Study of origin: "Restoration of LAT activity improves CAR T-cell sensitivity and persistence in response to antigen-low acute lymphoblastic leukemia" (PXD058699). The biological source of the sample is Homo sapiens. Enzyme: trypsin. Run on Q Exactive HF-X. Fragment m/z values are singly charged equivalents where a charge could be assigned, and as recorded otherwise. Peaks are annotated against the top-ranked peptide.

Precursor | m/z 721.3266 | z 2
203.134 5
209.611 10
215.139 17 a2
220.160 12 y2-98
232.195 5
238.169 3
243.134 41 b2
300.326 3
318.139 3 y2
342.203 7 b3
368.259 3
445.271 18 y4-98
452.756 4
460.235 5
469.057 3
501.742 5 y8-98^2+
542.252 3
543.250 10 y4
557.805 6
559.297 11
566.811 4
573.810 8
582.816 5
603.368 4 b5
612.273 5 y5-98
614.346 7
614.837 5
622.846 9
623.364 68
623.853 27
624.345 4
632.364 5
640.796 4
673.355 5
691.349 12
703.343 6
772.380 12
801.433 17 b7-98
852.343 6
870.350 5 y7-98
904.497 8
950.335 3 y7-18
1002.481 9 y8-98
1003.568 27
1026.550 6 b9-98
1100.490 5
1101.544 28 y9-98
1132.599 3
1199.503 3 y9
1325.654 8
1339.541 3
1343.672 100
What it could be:
1. IEVK[+4.0251]EES[+79.9663]PQS[+79.9663]K[+4.0251] (prob. 99%)
Molecular formula: C54H86[2H]8N14O27P2
Precursor error: -0.3 ppm
Share of listed intensity explained: 33%
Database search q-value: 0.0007
Protein: Protein 4.1 (EPB41, P11171)
Protein's organism: Homo sapiens